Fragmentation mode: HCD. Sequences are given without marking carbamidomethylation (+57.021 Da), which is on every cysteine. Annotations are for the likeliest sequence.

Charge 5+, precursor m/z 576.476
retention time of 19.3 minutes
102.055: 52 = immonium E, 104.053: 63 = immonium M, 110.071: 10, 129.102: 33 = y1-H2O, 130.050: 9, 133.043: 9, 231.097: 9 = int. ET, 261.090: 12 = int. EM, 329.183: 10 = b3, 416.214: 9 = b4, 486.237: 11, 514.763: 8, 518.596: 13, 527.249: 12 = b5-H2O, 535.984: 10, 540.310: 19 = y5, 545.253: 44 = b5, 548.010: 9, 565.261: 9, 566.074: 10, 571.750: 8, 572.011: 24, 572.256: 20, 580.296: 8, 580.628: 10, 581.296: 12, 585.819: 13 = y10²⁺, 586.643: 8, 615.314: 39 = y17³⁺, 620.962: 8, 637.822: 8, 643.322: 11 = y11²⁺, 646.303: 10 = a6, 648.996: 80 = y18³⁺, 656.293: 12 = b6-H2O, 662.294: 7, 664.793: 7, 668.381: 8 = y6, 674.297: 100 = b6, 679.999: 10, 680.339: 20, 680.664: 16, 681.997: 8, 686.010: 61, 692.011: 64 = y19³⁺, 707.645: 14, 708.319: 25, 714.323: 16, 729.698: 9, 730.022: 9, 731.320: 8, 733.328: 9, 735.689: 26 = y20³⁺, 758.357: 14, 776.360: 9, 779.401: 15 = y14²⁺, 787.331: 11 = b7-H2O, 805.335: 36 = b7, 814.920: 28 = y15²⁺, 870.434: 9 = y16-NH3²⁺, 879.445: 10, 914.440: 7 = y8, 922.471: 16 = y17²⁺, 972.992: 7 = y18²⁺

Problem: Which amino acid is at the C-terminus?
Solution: K, that is, lysine.

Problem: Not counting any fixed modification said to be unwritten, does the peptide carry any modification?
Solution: No, none to report.

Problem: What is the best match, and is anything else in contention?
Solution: KAESEEMETSQAGSKDKKMDQPPQAK, probability 99%

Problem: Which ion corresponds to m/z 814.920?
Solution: m/z: 814.920 | Ion: y15²⁺ | Description: the last 15 residues (AGSKDKKMDQPPQAK), charge 2+

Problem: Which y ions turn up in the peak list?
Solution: y5, y6, y8, y10, y11, y14, y15, y17, y18, y19 and y20.